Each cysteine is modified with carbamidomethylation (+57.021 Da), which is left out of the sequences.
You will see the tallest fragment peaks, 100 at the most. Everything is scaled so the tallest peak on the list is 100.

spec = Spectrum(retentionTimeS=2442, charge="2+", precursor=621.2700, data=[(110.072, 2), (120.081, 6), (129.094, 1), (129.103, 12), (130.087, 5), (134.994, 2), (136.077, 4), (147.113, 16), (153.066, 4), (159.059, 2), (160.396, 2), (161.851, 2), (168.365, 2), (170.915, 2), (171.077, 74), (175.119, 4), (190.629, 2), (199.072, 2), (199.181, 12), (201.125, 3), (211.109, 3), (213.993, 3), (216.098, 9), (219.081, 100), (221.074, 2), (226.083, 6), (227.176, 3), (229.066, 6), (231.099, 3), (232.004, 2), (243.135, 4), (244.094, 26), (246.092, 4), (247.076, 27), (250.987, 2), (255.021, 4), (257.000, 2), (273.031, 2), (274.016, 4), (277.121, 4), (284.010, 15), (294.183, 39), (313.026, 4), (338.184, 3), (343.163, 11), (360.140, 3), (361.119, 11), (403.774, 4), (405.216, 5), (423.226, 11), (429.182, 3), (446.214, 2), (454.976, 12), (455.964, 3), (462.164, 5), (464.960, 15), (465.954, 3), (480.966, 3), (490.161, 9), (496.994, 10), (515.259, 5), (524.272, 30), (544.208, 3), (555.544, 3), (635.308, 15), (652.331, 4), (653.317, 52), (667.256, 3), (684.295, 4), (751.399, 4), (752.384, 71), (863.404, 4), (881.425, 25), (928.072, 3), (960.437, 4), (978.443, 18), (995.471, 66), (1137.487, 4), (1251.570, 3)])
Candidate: DMNEVETQ[Deamidated]FK 0.90
Modifications: deamidation on Q8 | Elemental formula: C52H80N12O21S | Theoretical neutral mass: 1240.5282 Da | Share of listed intensity explained: 68% | Backbone bonds with an ion: 8 of 9 | Observed mass: 1240.525 Da
Ion assignments: imm. F at 120.081 | y1-H2O at 129.103 | y1-NH3 at 130.087 | y1 at 147.113 | int NE-CO at 216.098 | a2 at 219.081 | int NE-H2O at 226.083 | b2-H2O at 229.066 | int ET at 231.099 | int NE at 244.094 | int MN at 246.092 | b2 at 247.076 | int Q[Deamidated]F at 277.121 | y2 at 294.183 | int NEV at 343.163 | int ETQ[Deamidated] at 360.140 | b3 at 361.119 | y3-H2O at 405.216 | y3 at 423.226 | a4 at 462.164 | b4 at 490.161 | y4 at 524.272 | y5-H2O at 635.308 | y5 at 653.317 | y6 at 752.384 | y7 at 881.425 | y8-NH3 at 978.443 | y8 at 995.471

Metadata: The material is from Homo sapiens. Digestion: trypsin. Precursor fragmentation: HCD.